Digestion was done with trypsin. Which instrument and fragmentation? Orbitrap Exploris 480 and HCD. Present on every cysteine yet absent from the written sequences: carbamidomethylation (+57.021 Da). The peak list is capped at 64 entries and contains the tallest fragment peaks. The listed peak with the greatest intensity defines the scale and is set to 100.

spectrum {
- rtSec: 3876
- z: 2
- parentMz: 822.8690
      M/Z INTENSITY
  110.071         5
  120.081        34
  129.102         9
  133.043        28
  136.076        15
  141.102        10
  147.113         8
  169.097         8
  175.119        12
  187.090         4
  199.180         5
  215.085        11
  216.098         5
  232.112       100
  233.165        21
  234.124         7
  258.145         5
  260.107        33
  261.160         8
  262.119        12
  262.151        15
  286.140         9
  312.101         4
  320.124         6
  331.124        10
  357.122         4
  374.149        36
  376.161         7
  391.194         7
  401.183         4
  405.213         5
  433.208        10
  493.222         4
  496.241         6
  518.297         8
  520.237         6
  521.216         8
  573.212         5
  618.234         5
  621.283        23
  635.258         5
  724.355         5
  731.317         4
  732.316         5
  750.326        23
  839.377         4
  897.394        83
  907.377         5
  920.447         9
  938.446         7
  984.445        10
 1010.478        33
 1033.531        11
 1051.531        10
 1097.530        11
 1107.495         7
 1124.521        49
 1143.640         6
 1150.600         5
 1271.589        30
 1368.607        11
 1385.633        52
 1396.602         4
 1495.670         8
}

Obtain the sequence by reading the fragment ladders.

From precursor m/z 822.8690 and charge 2+, the neutral mass comes to 1643.723 Da.

The y ladder begins at 19.018 (water plus a proton) and is read from the C-terminus:
y1 175.119: +156.101 = R
y2 262.151: +87.032 = S
y3 391.194: +129.043 = E
y4 520.237: +129.043 = E
y5 621.283: +101.046 = T
y6 750.326: +129.043 = E
y7 897.394: +147.068 = F
y8 1010.478: +113.084 = L/I
y9 1124.521: +114.043 = N
y10 1271.589: +147.068 = F
y11 1385.633: +114.044 = N
Subtract the last y ion from the whole peptide (MH+): 259.10 = possibly C(+57.02) + V, or M + Q (order not shown)

The b-ion series, read from the N-terminus, with a start of 1.007 (one proton):
b2 260.107: +259.100 = possibly C(+57.02) + V, or M + Q (order not shown)
b3 374.149: +114.042 = N
b4 521.216: +147.067 = F
b5 635.258: +114.042 = N

These steps get as far as {259.100}NFNLFETEESR, leaving the gaps open. L is written for L/I.

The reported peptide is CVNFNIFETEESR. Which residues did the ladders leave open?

259.100 Da is C[+57.0215]V, whose residues add up to 259.099.
Calculated mass 1643.725 Da; observed 1643.723 Da.

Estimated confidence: 99%
Explained peaks: y1+ (175.119), y2+ (262.151), y3+ (391.194), y4+ (520.237), y5+ (621.283), y6+ (750.326), y7+ (897.394), y8+ (1010.478), y9+ (1124.521), y10+ (1271.589), y11+ (1385.633), b2+ (260.107), b3+ (374.149), b4+ (521.216), b5+ (635.258), y6-H2O+ (732.316), y11-NH3+ (1368.607), b3-NH3+ (357.122), b5-NH3+ (618.234), b6-NH3+ (731.317), b9-H2O+ (1107.495), a1+ (133.043), a2+ (232.112), a4+ (493.222), internal IF-CO (233.165), internal NF-CO (234.124), internal IF (261.160), internal NF (262.119), internal NFN (376.161), immonium F (120.081)